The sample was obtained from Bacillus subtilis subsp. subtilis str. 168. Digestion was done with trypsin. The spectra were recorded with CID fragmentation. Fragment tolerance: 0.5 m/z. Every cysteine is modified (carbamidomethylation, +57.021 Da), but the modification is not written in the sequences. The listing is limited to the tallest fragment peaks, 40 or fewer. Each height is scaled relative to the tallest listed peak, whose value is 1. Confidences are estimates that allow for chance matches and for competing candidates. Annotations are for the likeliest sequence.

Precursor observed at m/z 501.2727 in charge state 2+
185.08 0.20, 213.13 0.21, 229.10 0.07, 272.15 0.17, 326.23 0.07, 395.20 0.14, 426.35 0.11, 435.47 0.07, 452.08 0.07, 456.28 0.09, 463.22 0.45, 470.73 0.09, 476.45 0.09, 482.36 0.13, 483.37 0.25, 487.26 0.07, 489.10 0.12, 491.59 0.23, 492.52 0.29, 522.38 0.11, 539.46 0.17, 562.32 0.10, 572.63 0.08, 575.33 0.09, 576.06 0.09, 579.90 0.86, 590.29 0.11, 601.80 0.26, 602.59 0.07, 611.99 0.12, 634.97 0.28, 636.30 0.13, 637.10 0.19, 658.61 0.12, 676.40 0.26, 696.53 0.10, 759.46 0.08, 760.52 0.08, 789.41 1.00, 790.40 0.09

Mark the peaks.
y4: 463.22
y5 +V: 562.32
y6 +N: 676.40
y7 +L: 789.41
y7(2+): 395.20
b2 +LV: 213.13
b3 +L: 326.23
b5 +NV: 539.46
b7 +GY: 759.46
b5-NH3: 522.38
precursor-H2O(2+): 492.52
y7 iso1: 790.40

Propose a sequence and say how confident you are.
{"LVLNVGYSH": 0.99}

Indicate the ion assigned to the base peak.
The m/z 789.41 peak is y7, meaning the last 7 residues (LNVGYSH), charge 1+.

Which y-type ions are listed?
y4, y5, y6 and y7.